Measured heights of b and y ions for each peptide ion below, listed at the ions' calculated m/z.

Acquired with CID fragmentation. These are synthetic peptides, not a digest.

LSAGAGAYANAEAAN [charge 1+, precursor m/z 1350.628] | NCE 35
> 457.241	1.7 (b6)
> 528.278	3.4 (b7)
> 660.295	14.2 (y7)
> 691.341	8.8 (b8)
> 762.378	8.3 (b9)
> 823.358	8.2 (y8)
> 876.421	23.5 (b10)
> 894.395	4.0 (y9)
> 947.458	35.4 (b11)
> 951.417	8.9 (y10)
> 1076.501	47.5 (b12)
> 1079.475	14.2 (y12)
> 1147.538	50.8 (b13)
> 1150.512	17.7 (y13)
> 1218.575	100.0 (b14)
> 1237.544	1.3 (y14)

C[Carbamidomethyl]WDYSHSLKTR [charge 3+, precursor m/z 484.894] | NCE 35
> 175.119	2.9 (y1)
> 202.634	0.3 (y3++)
> 259.176	0.3 (y4++)
> 276.167	2.1 (y2)
> 302.692	5.2 (y5++)
> 347.117	7.5 (b2)
> 371.222	5.7 (y6++)
> 404.262	5.1 (y3)
> 414.738	8.6 (y7++)
> 425.153	6.3 (b6++)
> 462.144	7.8 (b3)
> 468.669	4.8 (b7++)
> 496.270	21.2 (y8++)
> 517.346	3.6 (y4)
> 525.211	0.4 (b8++)
> 553.783	100.0 (y9++)
> 589.258	0.9 (b9++)
> 604.378	6.9 (y5)
> 625.208	0.9 (b4)
> 639.782	1.3 (b10++)
> 646.823	16.0 (y10++)
> 712.240	0.6 (b5)
> 741.437	1.3 (y6)
> 828.469	0.5 (y7)
> 849.298	0.5 (b6)
> 1049.415	0.1 (b8)

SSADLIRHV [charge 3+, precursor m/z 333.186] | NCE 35
> 118.086	2.8 (y1)
> 128.076	16.6 (y2++)
> 175.071	14.2 (b2)
> 206.127	0.4 (y3++)
> 246.108	0.9 (b3)
> 255.145	13.3 (y2)
> 319.211	16.0 (y5++)
> 361.135	2.1 (b4)
> 372.206	1.1 (b7++)
> 376.724	8.5 (y6++)
> 411.246	4.1 (y3)
> 412.243	100.0 (y7++)
> 440.735	3.6 (b8++)
> 455.759	44.7 (y8++)
> 474.219	0.9 (b5)
> 524.330	1.0 (y4)
> 587.304	0.7 (b6)
> 637.414	0.3 (y5)
> 743.405	0.1 (b7)
> 752.441	0.1 (y6)